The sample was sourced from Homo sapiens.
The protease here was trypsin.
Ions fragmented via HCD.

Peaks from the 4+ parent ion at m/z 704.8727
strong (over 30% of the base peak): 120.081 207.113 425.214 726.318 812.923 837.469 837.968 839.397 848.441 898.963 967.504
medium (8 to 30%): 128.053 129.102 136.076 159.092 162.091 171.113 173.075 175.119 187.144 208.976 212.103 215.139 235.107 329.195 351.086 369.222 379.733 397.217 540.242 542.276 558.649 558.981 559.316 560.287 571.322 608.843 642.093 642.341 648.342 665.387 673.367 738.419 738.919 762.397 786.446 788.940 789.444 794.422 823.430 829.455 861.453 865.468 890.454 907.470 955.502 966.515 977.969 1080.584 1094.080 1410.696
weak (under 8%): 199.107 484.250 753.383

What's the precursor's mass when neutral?
Subtract 1.00728 from the m/z and multiply the result by 4: 2815.462 Da.

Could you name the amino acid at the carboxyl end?
R, that is, arginine.

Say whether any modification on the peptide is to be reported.
No, none.

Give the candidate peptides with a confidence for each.
FSPNGKYILTATLDNTLKLWDYSR (confidence 0.99)

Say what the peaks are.
120.081 -> F immonium, 136.076 -> Y immonium, 159.092 -> W immonium, 175.119 -> y(1), 187.144 -> int(LT-CO), 207.113 -> a(2), 212.103 -> int(PN), 215.139 -> int(LT), 235.107 -> b(2), 397.217 -> int(PNGK), 425.214 -> y(3), 484.250 -> y(7)²⁺, 540.242 -> y(4), 542.276 -> y(13)³⁺, 648.342 -> y(10)²⁺, 673.367 -> int(PNGKYI), 726.318 -> y(5), 753.383 -> y(12)-H2O²⁺, 762.397 -> y(12)²⁺, 812.923 -> y(13)²⁺, 839.397 -> y(6), 848.441 -> y(14)²⁺, 861.453 -> y(22)³⁺, 890.454 -> y(23)³⁺, 898.963 -> y(15)²⁺, 907.470 -> b(8), 955.502 -> y(16)²⁺, 967.504 -> y(7), 1080.584 -> y(8), 1410.696 -> y(11)

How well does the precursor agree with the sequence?
That is an error of +2.6 ppm, since the calculated m/z is 704.8709.